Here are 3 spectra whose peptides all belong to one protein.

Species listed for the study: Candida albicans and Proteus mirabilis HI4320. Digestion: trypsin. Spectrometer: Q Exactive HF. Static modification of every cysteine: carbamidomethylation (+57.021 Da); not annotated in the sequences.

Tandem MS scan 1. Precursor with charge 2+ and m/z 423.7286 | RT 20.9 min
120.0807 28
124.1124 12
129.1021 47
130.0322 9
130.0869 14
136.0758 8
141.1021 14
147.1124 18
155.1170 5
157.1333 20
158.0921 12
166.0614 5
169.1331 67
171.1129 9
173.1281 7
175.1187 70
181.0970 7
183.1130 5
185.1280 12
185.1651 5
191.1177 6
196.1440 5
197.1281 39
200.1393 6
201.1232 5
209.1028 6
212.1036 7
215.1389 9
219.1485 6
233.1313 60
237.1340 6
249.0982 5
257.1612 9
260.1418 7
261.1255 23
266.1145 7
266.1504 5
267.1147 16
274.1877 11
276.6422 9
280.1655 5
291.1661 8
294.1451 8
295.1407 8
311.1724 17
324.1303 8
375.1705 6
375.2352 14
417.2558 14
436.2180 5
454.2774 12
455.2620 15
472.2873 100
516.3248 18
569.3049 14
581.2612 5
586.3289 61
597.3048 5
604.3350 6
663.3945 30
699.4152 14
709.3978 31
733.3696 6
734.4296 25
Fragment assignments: 158.0921 [y_1-NH3] | 175.1187 [y_1] | 197.1281 [b_2-CH4SO] | 233.1313 [a_2] | 257.1612 [y_2-NH3] | 261.1255 [b_2] | 274.1877 [y_2] | 311.1724 [b_3-CH4SO] | 375.1705 [b_3] | 375.2352 [y_3] | 454.2774 [y_4-H2O] | 455.2620 [y_4-NH3] | 472.2873 [y_4] | 569.3049 [y_5-NH3] | 586.3289 [y_5] | 699.4152 [y_6]
Putative IDs:
* M[+15.9949]LNPTVR	confident, 99%

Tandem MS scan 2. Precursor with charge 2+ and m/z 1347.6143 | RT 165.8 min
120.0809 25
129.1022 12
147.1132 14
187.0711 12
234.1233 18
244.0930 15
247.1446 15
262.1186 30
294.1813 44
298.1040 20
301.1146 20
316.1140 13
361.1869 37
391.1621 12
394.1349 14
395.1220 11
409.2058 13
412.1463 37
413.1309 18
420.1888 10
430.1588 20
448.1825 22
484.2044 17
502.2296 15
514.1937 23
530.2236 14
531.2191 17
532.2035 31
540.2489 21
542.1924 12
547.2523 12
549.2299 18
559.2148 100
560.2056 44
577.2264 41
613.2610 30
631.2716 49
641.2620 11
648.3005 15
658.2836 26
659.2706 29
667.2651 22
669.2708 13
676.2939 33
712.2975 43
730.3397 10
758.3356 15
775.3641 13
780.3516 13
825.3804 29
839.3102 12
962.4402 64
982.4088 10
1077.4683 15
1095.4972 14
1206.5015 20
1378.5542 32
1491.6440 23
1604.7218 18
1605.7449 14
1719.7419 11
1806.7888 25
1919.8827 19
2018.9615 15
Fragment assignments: 120.0809 [imm F] | 129.1022 [y_1-H2O] | 147.1132 [y_1] | 187.0711 [b_2] | 234.1233 [int. NF-CO] | 244.0930 [int. EN] | 247.1446 [int. FV] | 262.1186 [int. NF] | 294.1813 [y_2] | 298.1040 [b_3-H2O] | 301.1146 [int. GEN] | 316.1140 [b_3] | 361.1869 [int. NFV] | 391.1621 [int. ENF] | 409.2058 [y_3] | 412.1463 [b_4-H2O] | 413.1309 [b_4-NH3] | 430.1588 [b_4] | 448.1825 [int. GENF] | 540.2489 [y_4] | 549.2299 [a_5] | 559.2148 [b_5-H2O] | 560.2056 [b_5-NH3] | 577.2264 [b_5] | 648.3005 [a_6] | 658.2836 [b_6-H2O] | 659.2706 [b_6-NH3] | 676.2939 [b_6] | 712.2975 [y_6] | 758.3356 [b_7-NH3] | 775.3641 [b_7] | 825.3804 [y_7] | 962.4402 [y_8] | 1077.4683 [y_9] | 1206.5015 [y_10] | 1378.5542 [y_12] | 1491.6440 [y_13] | 1604.7218 [y_14] | 1719.7419 [y_15] | 1806.7888 [y_16] | 1919.8827 [y_17]
Putative IDs:
* EGENFVVLSDILGDEDHLGDMDFK	confident, 99%

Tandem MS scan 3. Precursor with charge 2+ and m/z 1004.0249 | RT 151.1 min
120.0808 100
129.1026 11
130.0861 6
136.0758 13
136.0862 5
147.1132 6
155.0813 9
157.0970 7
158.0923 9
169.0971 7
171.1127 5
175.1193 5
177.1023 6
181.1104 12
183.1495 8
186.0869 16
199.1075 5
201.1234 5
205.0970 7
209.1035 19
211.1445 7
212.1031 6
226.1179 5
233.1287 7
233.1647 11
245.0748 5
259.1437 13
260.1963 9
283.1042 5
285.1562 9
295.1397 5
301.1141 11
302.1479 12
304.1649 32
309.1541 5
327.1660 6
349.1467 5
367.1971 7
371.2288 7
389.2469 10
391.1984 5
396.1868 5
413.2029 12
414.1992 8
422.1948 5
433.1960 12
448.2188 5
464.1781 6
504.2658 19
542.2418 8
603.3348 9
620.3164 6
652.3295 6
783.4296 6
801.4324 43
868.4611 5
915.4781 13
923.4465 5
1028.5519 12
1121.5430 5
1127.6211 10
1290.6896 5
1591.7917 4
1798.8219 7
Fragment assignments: 120.0808 [imm F] | 129.1026 [a_2] | 130.0861 [y_1-NH3] | 136.0758 [imm Y] | 147.1132 [y_1] | 157.0970 [b_2] | 158.0923 [int. GQ-CO] | 171.1127 [int. PT-CO] | 177.1023 [int. GF-CO] | 186.0869 [int. GQ] | 199.1075 [int. PT] | 201.1234 [int. TV] | 205.0970 [int. GF] | 212.1031 [int. NP] | 245.0748 [int. DE] | 260.1963 [y_2] | 301.1141 [int. DGQ] | 304.1649 [b_3] | 371.2288 [y_3-H2O] | 391.1984 [int. QYV] | 413.2029 [int. PTVD] | 414.1992 [int. IDGQ] | 448.2188 [int. GQYV] | 464.1781 [int. DGQY] | 504.2658 [y_4] | 542.2418 [int. PTVDE] | 603.3348 [y_5] | 783.4296 [y_7-H2O] | 801.4324 [y_7] | 915.4781 [y_8] | 1028.5519 [y_9] | 1127.6211 [y_10] | 1290.6896 [y_11]
Putative IDs:
* VGFIDGQYVLNPTVDELK	confident, 99%

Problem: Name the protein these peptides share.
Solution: Polyribonucleotide nucleotidyltransferase (pnp, B4F2C3, Proteus mirabilis).

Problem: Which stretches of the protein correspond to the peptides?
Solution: MLNPTVR (1-7), VGFIDGQYVLNPTVDELK (154-171), EGENFVVLSDILGDEDHLGDMDFK (471-494).

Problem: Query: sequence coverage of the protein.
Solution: In residues: 49 of 709, or 7%.